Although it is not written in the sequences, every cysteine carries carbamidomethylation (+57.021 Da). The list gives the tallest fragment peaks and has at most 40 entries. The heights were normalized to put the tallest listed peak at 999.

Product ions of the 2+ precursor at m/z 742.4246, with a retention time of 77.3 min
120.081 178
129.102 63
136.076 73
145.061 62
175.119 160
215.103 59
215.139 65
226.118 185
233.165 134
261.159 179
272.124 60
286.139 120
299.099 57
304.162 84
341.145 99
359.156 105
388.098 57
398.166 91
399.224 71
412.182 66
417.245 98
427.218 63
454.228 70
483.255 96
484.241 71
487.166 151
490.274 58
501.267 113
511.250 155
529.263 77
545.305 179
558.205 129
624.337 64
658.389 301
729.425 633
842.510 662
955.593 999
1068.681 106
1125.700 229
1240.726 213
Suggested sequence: GSVDGILLALQLER (prob. 99%)
Calculated monoisotopic mass: 1482.8406 Da
Precursor error: -4.0 ppm
Intensity explained: 77%
Cleavages seen: 12 of 13
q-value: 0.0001
Protein's organism: Psylliodes chrysocephalus
Measured neutral mass: 1482.835 Da
Annotation:
* 145.06 = b(2)
* 175.12 = y(1)
* 215.10 = VD internal
* 226.12 = b(3)-H2O
* 272.12 = VDG internal
* 286.14 = DGI internal
* 304.16 = y(2)
* 341.15 = b(4)-H2O
* 359.16 = b(4)
* 398.17 = b(5)-H2O
* 399.22 = DGIL internal
* 417.25 = y(3)
* 501.27 = a(6)
* 511.25 = b(6)-H2O
* 529.26 = b(6)
* 545.31 = y(4)
* 624.34 = b(7)-H2O
* 658.39 = y(5)
* 729.43 = y(6)
* 842.51 = y(7)
* 955.59 = y(8)
* 1068.68 = y(9)
* 1125.70 = y(10)
* 1240.73 = y(11)

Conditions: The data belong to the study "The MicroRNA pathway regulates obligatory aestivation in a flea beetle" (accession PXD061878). Sample origin: Psylliodes chrysocephalus. Whole bodies of four females pooled, urea/thiourea extraction, chloroform/methanol precipitation, trypsin digestion in RapiGest, C18 StageTip cleanup; nano-LC reversed phase on Q Exactive HF, data-dependent top-10 HCD, label-free quantification in MaxQuant. Conditions of this sample: material: whole body, adult females (pool of 4). The digesting enzyme was trypsin. Fragment ions were generated by HCD.